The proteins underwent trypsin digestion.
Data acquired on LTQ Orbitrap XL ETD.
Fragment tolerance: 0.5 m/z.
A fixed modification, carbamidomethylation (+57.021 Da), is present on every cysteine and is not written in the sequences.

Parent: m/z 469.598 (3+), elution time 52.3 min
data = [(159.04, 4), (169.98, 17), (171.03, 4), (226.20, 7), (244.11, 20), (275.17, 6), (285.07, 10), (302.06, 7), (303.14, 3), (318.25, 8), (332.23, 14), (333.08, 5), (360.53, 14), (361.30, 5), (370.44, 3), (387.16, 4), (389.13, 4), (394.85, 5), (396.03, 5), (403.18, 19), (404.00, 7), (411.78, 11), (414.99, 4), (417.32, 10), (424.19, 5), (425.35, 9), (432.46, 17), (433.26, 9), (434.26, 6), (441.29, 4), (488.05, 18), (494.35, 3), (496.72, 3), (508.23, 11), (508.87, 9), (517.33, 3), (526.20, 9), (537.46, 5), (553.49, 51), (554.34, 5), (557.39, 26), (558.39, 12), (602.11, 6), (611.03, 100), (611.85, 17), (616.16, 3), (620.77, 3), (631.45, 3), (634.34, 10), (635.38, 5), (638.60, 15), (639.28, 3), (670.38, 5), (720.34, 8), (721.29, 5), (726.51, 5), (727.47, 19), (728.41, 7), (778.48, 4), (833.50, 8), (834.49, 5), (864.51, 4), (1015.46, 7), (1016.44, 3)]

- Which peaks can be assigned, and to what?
  611.03 -> y11²⁺, 553.49 -> y10²⁺, 557.39 -> y5, 244.11 -> y2, 727.47 -> y7, 558.39 -> y5+i, 526.20 -> b4-NH3 or b9²⁺, 728.41 -> y7+i, 302.06 -> b2, 226.20 -> y2-H2O, 670.38 -> y6, 441.29 -> y4-NH3, 387.16 -> a3, 864.51 -> y8, 496.72 -> y9²⁺

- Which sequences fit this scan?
  WDIQHGIVTIPK
Confidence: very high

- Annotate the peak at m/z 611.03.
  m/z 611.03 = y11²⁺; the last 11 residues (DIQHGIVTIPK), charge 2+.

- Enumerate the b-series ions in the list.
  b2.

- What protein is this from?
  9,11-endoperoxide prostaglandin H2 reductase (Tc00.1047053511287.49, Q4DJ07), residues 223 to 234.